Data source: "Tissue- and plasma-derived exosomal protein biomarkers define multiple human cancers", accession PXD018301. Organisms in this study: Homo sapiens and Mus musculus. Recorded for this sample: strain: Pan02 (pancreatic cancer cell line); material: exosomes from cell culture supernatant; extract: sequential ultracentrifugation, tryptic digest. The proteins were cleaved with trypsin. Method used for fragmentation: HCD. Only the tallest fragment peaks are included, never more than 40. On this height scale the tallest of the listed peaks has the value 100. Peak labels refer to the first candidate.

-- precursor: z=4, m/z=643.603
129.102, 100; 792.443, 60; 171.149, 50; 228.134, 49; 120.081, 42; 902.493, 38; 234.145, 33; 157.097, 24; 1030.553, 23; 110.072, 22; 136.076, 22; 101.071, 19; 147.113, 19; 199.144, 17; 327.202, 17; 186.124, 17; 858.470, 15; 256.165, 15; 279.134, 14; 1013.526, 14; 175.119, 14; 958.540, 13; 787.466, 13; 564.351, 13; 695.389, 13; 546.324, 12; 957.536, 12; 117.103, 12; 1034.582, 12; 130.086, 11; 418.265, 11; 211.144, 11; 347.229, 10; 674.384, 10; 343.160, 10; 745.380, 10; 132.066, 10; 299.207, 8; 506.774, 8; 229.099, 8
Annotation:
| m/z | ion |
|---|---|
| 175.119 | y1 +R |
| 564.351 | y4 +IIY |
| 695.389 | y5 +M |
| 792.443 | y6 +P |
| 1034.582 | y9 +GGK |
| 1030.553 | y18^2 |
| 199.144 | b2 +VV |
| 327.202 | b3 +Q |
| 171.149 | a2 |
| 299.207 | a3 |
| 101.071 | imm Q |
| 110.072 | imm H |
| 120.081 | imm F |
| 136.076 | imm Y |
Match: VVQGKEPAHLMSLFGGKPMIIYR
Estimated probability: 0.90
Modifications: none
Chemical formula: C118H191N31O29S2
Monoisotopic mass: 2570.3865 Da
Measured neutral mass: 2570.383 Da
Order not fixed by the main ion series: G4-K5, E6-F14, G15-K17, I20-Y22
Apparently also in the isolation window: GVVQDLQQAISK/2 at m/z 643.36, with y1 147.113, b2 157.097, y2 234.145, b3 256.165, y3 347.229, y4 418.265, y5 546.324, y6 674.384, y7 787.466, y8 902.493